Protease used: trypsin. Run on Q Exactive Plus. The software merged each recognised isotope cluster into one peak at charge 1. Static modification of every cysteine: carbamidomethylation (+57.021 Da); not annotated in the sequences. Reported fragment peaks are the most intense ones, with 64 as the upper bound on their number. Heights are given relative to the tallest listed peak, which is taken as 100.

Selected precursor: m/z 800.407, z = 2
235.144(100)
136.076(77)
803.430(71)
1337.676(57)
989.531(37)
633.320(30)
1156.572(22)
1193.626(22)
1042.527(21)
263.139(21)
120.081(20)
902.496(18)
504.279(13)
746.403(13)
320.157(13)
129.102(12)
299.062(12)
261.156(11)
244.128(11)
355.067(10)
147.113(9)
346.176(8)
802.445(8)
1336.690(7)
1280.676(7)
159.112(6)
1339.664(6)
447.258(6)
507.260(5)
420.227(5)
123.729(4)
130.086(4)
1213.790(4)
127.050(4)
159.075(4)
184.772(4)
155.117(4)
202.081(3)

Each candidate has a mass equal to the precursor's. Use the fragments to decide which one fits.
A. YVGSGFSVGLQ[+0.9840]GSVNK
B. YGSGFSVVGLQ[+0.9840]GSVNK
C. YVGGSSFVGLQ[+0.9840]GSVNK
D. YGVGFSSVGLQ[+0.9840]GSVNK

A. Counting the matched b and y ions gives 14 for A, 9 for B, 12 for C and 11 for D.

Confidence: very strong, 99%
Marked peaks: 120.081 [immonium F]; 129.102 [y1-H2O]; 130.086 [y1-NH3]; 136.076 [immonium Y]; 147.113 [y1]; 202.081 [int GSG]; 235.144 [a2]; 244.128 [y2-NH3]; 261.156 [y2]; 263.139 [b2]; 320.157 [b3]; 447.258 [y4]; 504.279 [y5]; 633.320 [y6]; 746.403 [y7]; 803.430 [y8]; 902.496 [y9]; 989.531 [y10]; 1193.626 [y12]; 1337.676 [y14]; 1339.664 [b14]